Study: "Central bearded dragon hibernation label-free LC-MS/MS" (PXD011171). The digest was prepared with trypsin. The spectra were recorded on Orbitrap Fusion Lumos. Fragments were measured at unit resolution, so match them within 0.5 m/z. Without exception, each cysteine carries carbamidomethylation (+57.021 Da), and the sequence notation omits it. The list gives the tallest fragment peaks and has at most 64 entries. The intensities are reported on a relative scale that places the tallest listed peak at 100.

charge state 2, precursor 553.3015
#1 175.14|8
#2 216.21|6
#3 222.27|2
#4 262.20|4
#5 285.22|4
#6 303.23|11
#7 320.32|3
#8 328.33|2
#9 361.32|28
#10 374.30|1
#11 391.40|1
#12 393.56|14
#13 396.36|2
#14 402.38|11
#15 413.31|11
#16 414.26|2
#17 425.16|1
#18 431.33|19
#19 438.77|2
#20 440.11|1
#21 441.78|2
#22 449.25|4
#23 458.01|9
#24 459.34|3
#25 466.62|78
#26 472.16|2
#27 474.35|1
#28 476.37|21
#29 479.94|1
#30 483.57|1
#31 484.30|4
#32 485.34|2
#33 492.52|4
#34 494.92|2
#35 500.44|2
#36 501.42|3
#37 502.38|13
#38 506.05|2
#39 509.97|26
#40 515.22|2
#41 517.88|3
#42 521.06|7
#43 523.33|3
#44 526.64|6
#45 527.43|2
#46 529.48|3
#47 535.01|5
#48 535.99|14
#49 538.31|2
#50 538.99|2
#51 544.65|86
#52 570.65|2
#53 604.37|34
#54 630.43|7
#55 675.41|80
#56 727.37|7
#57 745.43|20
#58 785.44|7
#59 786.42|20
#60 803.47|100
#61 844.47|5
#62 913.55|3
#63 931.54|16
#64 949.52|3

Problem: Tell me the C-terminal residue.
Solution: Arginine, symbol R.

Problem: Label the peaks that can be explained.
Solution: 175.14: b2 or y1, 262.20: y2, 285.22: b3-18, 303.23: b3, 361.32: y3, 402.38: y7^2+, 413.31: b4-18, 431.33: b4, 459.34: y4-17, 466.62: y8^2+ or b9^2+, 476.37: y4, 484.30: b5-18, 502.38: b5, 509.97: y9^2+, 544.65: precursor-18^2+, 604.37: y5, 630.43: b6, 675.41: y6, 727.37: b7-18, 745.43: b7, 785.44: y7-18, 786.42: y7-17, 803.47: y7, 844.47: b8, 931.54: y8 or b9

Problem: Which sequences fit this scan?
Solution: SSKQAKDVSR
Match confidence: 0.99